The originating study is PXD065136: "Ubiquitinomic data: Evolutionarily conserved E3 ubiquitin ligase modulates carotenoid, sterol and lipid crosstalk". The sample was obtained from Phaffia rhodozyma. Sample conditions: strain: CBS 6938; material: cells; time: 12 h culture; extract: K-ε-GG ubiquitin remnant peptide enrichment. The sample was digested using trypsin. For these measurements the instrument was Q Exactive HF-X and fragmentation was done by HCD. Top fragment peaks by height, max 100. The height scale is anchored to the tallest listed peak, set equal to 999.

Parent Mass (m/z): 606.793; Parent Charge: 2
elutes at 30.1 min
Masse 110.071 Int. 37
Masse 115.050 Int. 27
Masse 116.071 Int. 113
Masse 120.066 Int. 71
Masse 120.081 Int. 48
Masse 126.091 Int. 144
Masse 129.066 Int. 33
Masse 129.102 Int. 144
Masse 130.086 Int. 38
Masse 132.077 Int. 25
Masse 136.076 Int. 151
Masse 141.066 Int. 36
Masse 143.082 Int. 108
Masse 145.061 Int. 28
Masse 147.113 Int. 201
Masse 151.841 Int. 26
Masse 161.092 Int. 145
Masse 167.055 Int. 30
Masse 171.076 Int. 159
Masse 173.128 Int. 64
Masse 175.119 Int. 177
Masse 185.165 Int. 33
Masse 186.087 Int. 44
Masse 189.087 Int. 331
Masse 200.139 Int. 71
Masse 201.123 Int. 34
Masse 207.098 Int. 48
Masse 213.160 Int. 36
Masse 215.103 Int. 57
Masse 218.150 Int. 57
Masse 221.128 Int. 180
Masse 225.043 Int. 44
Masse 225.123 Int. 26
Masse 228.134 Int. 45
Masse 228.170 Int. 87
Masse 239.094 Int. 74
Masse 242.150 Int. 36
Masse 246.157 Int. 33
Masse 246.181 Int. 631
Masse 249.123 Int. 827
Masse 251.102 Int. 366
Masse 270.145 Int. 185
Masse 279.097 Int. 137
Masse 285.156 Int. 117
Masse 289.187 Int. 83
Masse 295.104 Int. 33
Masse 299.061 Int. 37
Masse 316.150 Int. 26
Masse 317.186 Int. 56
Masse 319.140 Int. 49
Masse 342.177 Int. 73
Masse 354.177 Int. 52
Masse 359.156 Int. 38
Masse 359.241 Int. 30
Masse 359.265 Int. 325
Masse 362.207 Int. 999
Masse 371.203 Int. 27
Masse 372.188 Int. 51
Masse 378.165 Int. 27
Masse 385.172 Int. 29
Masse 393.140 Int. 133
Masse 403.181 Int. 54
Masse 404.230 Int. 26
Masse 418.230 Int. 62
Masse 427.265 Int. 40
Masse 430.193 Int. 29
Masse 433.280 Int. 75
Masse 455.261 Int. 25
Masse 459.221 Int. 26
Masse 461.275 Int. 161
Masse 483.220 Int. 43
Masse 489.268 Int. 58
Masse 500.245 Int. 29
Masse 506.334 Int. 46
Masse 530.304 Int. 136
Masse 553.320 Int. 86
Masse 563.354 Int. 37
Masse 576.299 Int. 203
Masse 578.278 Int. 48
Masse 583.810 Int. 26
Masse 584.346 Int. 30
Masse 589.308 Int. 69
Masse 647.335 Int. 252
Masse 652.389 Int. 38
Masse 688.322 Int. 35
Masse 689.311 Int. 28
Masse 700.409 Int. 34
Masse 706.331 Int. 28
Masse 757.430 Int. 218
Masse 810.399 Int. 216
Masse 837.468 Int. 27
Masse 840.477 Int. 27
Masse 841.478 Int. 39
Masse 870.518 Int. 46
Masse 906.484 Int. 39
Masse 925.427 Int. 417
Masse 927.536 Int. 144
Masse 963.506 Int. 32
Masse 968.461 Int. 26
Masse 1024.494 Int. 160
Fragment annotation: y9 at 925.427, b2 at 189.087, y7 at 647.335, y8 at 810.399, y6 at 576.299, y1 at 147.113, b3-H2O at 270.145, y10 at 1024.494, b2-H2O at 171.076, immonium Y at 136.076, a2 at 161.092, y1-H2O at 129.102, y3 at 289.187, y2-H2O at 200.139, y4 at 418.230, y5 at 489.268, y2 at 218.150, b4 at 403.181, y1-NH3 at 130.086, internal ASAE at 359.156, y2-NH3 at 201.123, b4-H2O at 385.172, internal VDY at 378.165, internal TVD at 316.150
Leading candidate: STVDYASAEAAK
Certainty: near certain, 99%
Mods: none | Theoretical neutral mass: 1211.5670 Da | Bond coverage: 10 of 11 | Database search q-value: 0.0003 | Protein: Histone chaperone domain CHZ (A0A0F7SXL8) | Order not shown by the fragments: S1-T2